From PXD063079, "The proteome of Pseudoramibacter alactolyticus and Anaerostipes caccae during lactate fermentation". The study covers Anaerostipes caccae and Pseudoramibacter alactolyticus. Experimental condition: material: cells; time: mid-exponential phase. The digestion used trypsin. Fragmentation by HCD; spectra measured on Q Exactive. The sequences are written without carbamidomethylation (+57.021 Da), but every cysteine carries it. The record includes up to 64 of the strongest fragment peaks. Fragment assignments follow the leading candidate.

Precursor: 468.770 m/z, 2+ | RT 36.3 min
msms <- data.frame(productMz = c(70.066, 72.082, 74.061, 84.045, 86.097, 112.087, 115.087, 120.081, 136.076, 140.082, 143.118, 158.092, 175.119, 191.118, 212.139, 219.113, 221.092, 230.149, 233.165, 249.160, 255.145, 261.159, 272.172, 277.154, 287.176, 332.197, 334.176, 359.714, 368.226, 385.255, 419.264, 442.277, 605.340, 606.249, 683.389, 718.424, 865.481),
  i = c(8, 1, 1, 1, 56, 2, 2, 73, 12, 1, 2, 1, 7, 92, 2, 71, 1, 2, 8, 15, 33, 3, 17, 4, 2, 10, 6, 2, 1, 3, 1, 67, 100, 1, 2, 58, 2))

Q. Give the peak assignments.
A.
| m/z | ion |
|---|---|
| 70.066 | P immonium |
| 86.097 | L/I immonium |
| 112.087 | R-NH3 immonium |
| 120.081 | F immonium |
| 136.076 | Y immonium |
| 158.092 | y(1)-NH3 |
| 175.119 | y(1) |
| 191.118 | a(2) |
| 219.113 | b(2) |
| 221.092 | int. YG |
| 233.165 | int. FL-CO |
| 249.160 | int. LY-CO |
| 255.145 | y(2)-NH3 |
| 261.159 | int. FL |
| 272.172 | y(2) |
| 277.154 | int. LY |
| 332.197 | b(3) |
| 334.176 | int. LYG |
| 359.714 | y(6)^2 |
| 368.226 | y(3)-NH3 |
| 385.255 | y(3) |
| 442.277 | y(4) |
| 605.340 | y(5) |
| 718.424 | y(6) |

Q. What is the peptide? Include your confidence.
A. AFLYGIPR
Estimated confidence: 0.99